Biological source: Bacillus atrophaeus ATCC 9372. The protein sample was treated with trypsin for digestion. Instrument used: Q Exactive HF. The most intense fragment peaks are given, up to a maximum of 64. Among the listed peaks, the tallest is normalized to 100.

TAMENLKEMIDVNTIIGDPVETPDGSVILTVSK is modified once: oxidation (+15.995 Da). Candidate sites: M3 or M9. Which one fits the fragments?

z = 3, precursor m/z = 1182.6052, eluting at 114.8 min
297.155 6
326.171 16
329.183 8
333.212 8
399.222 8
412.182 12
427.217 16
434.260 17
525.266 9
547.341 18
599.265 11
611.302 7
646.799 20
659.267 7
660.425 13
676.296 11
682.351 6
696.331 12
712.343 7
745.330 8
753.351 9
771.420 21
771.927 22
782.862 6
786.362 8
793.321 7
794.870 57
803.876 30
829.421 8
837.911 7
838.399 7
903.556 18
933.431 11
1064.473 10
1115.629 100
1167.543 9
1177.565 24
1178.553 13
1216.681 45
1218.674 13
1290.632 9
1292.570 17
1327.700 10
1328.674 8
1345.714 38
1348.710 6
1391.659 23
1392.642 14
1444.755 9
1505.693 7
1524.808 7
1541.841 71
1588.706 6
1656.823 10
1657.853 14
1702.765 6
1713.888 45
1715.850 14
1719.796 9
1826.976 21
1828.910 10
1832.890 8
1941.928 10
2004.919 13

The position is M3, as in TAM(ox)ENLKEMIDVNTIIGDPVETPDGSVILTVSK. What is seen for b6 at 676.296 and b8 at 933.431 fits M3 and does not fit M9.

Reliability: confident
What each peak is: 326.171 is internal PVE; 329.183 is internal NTI; 333.212 is y3; 399.222 is internal IIGD; 427.217 is internal PVET; 434.260 is y4; 547.341 is y5; 646.799 is b11^2; 659.267 is b6-17; 660.425 is y6; 676.296 is b6; 696.331 is b12^2; 753.351 is b13^2; 771.420 is y15^2; 771.927 is y15^2 13C; 794.870 is b14-18^2; 803.876 is b14^2; 903.556 is y9; 933.431 is b8; 1064.473 is b9; 1115.629 is y11; 1177.565 is b10; 1216.681 is y12; 1292.570 is b11; 1327.700 is y13-18; 1328.674 is y13-17; 1345.714 is y13; 1391.659 is b12; 1505.693 is b13; 1524.808 is y15-17; 1541.841 is y15; 1588.706 is b14-18; 1656.823 is b31^2; 1713.888 is y17; 1719.796 is b15; 1826.976 is y18; 1832.890 is b16